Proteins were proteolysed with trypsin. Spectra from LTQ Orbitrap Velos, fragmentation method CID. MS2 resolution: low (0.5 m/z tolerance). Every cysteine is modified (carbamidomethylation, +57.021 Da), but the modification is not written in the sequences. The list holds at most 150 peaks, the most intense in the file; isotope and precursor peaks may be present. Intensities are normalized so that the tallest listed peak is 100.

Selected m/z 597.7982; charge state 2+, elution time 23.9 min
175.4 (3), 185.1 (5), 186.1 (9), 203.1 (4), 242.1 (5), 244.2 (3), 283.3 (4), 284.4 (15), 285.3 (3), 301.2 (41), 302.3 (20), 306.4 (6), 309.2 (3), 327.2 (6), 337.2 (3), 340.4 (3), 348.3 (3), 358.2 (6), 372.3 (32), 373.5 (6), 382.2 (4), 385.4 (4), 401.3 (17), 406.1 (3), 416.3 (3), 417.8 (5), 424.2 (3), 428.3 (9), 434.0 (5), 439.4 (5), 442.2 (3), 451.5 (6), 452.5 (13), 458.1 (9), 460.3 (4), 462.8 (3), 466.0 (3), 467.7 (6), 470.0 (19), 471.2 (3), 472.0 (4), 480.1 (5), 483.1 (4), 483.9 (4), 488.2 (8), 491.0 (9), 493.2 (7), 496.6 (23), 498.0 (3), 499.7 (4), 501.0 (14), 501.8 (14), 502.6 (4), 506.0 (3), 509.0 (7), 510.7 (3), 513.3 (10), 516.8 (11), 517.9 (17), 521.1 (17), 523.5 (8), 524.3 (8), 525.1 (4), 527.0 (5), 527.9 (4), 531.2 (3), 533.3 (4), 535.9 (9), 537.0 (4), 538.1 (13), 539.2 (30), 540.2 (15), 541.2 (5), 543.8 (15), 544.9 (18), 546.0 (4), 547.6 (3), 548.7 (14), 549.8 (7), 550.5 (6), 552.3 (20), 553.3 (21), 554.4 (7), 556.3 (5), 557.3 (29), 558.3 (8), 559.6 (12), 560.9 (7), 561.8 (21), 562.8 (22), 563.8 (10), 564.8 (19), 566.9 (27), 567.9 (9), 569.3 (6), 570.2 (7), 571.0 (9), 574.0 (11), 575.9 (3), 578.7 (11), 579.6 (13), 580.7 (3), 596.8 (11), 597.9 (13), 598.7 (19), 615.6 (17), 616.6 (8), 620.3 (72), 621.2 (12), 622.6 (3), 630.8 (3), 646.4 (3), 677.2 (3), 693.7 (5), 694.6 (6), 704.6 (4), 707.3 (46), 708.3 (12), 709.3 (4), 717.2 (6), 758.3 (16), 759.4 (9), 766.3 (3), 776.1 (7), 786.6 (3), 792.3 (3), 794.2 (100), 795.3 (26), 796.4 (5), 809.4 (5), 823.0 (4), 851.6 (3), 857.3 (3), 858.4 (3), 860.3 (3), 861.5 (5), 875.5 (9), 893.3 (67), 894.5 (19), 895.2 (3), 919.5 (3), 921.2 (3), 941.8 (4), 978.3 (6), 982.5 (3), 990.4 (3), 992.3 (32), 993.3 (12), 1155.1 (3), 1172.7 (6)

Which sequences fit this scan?
- TTVVSSPSSSSR | very high, 99%

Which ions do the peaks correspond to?
* 203.1 = b2
* 401.3 = b4
* 488.2 = b5
* 496.6 = y10++
* 557.3 = b6-H2O
* 558.3 = b6-H2O 13C
* 620.3 = y6
* 621.2 = y6 13C
* 707.3 = y7
* 708.3 = y7 13C
* 794.2 = y8
* 795.3 = y8 13C
* 893.3 = y9
* 894.5 = y9 13C
* 992.3 = y10
* 993.3 = y10 13C

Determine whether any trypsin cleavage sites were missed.
No, none.

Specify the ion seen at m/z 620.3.
The peak at m/z 620.3 comes from y6, that is, the last 6 residues (PSSSSR), charge 1+.

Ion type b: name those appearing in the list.
b2, b4 and b5.

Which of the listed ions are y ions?
y6, y7, y8, y9 and y10.